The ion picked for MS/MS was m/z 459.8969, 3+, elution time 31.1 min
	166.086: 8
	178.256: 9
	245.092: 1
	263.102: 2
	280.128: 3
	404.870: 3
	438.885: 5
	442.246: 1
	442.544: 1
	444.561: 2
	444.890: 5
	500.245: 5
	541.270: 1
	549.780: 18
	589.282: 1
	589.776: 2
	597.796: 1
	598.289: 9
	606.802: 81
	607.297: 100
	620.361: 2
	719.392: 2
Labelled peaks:
ion	m/z
y1 +F	166.086
y2 +N	280.128
b8^2	500.245
b9^2 +V	549.780
b10^2 +N	606.802
y2-NH3	263.102
b9-NH3^2	541.270
b10-H2O^2	597.796
b10-NH3^2	598.289
First choice: LDRNKDQEVNF [0.90]
Modified residues: none; Theoretical neutral mass: 1376.6684 Da; Precursor error: +0.3 ppm; Intensity explained: 49%; Bonds covered: 3 of 10; From protein: Protein S100-A6 (S100A6, P06703); Location: 60-70; Species: Homo sapiens; Neutral mass: 1376.669 Da; Order not fixed by the main ion series: L1-E8

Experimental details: Organism(s): Homo sapiens. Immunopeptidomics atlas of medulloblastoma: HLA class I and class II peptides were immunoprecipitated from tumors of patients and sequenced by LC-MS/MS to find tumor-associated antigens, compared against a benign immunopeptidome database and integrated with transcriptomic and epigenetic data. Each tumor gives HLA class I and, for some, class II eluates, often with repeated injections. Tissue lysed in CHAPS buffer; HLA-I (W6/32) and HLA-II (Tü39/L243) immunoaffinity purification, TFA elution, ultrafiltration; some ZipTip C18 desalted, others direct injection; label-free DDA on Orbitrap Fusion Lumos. The experiment did not involve protease digestion of the sample. Precursors were fragmented using CID; instrument: Orbitrap Fusion Lumos.